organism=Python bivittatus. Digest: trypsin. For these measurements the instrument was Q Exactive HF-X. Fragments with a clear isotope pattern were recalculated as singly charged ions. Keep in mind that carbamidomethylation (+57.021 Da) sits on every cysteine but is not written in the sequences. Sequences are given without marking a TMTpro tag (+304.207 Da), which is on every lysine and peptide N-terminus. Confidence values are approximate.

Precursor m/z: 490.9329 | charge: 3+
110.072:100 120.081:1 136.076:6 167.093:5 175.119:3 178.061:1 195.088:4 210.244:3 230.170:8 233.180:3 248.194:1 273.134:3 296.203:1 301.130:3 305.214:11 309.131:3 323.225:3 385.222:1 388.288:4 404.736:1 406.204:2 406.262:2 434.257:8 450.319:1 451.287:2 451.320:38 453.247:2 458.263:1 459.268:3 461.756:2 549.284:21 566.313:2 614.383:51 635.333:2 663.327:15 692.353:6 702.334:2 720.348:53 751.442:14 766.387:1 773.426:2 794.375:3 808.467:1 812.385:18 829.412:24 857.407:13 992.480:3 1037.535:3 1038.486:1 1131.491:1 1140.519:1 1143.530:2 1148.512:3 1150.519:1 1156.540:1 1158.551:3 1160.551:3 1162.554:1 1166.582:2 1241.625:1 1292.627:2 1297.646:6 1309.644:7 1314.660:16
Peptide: EDNGHYK (prob. 0.99)
Calculated mass: 1469.7760 Da
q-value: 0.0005
Organism: Python bivittatus
Residues whose order the peaks leave open: none
Peak labels:
110.072 100 immonium H
120.081 1 unknown
136.076 6 immonium Y
167.093 5 internal-GH-CO
175.119 3 unknown
178.061 1 unknown
195.088 4 internal-GH
210.244 3 unknown
230.170 8 unknown
233.180 3 unknown
248.194 1 unknown
273.134 3 internal-HY-CO
296.203 1 unknown
301.130 3 internal-HY
305.214 11 tag ion
309.131 3 internal-NGH
323.225 3 unknown
385.222 1 unknown
388.288 4 unknown
404.736 1 y4++
406.204 2 unknown
406.262 2 a1
434.257 8 b1
450.319 1 unknown
451.287 2 unknown
451.320 38 y1
453.247 2 y5-NH3++
458.263 1 unknown
459.268 3 unknown
461.756 2 y5++
549.284 21 b2
566.313 2 unknown
614.383 51 y2
635.333 2 a3
663.327 15 b3
692.353 6 a4
702.334 2 b4-H2O
720.348 53 b4
751.442 14 y3
766.387 1 unknown
773.426 2 unknown
794.375 3 unknown
808.467 1 y4
812.385 18 unknown
829.412 24 a5
857.407 13 b5
992.480 3 unknown
1037.535 3 y6
1038.486 1 unknown
1131.491 1 unknown
1140.519 1 unknown
1143.530 2 unknown
1148.512 3 unknown
1150.519 1 unknown
1156.540 1 unknown
1158.551 3 unknown
1160.551 3 unknown
1162.554 1 unknown
1166.582 2 unknown
1241.625 1 unknown
1292.627 2 unknown
1297.646 6 unknown
1309.644 7 unknown
1314.660 16 unknown